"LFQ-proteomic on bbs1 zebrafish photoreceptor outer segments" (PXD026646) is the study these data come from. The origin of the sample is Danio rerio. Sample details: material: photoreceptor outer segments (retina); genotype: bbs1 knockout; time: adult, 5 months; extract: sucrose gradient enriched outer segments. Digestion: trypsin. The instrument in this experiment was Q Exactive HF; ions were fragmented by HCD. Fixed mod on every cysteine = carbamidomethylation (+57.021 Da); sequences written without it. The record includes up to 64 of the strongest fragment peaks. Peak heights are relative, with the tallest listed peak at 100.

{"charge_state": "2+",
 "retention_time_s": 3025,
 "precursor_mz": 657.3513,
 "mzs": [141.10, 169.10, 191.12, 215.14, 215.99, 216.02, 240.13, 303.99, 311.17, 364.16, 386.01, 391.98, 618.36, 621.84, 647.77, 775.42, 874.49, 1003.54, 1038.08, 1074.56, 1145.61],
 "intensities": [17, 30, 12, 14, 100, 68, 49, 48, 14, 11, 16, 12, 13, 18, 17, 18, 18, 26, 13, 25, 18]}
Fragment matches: 141.10 = a2, 169.10 = b2, 240.13 = b3, 311.17 = b4, 621.84 = y12++, 775.42 = y7, 874.49 = y8, 1003.54 = y9, 1074.56 = y10, 1145.61 = y11
Proposed sequence: APAAEVTAVVEEK - confident
Mods: none
Chemical formula: C57H96N14O21
Theoretical neutral mass: 1312.6874 Da
Matched intensity: 42%
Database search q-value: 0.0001
Protein match: Uncharacterized protein si:dkey-56m19.5 (si:dkey-56m19.5, A0ACD6B7M3)
Measured neutral mass: 1312.688 Da